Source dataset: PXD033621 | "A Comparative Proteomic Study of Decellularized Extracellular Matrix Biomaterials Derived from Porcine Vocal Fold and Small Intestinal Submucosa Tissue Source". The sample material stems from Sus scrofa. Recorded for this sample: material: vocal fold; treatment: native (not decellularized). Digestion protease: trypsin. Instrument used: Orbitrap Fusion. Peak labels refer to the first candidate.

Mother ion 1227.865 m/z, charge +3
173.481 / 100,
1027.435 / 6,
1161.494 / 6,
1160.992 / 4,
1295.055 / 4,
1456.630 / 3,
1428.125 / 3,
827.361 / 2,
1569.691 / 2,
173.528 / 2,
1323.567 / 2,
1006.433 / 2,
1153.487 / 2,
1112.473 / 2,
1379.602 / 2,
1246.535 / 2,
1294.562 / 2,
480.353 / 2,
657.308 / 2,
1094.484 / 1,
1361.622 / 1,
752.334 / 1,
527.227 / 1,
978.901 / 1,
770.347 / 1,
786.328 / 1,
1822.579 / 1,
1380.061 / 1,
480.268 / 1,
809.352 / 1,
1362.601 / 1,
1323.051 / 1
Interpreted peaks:
  527.227 b6-H2O
  657.308 y5
  752.334 b9-H2O
  770.347 b9
  786.328 y6
  809.352 b10-H2O
  827.361 b10
  978.901 y18 2+
  1006.433 y8
  1027.435 y19 2+
  1094.484 b13
  1112.473 y21 2+
  1153.487 y9
  1160.992 y22 2+
  1161.494 y22 2+ iso1
  1294.562 y25 2+
  1295.055 y25 2+ iso1
  1323.051 y26 2+
  1361.622 b16
  1379.602 y27 2+
  1428.125 y28 2+
  1456.630 y29 2+
Suggested sequence: GSQGSQGPAGPP[+15.9949]GPP[+15.9949]GPP[+15.9949]GPP[+15.9949]GPSGGGYDFGYEGDFYR
Reliability: 35%
Precursor neutral mass: 3680.573 Da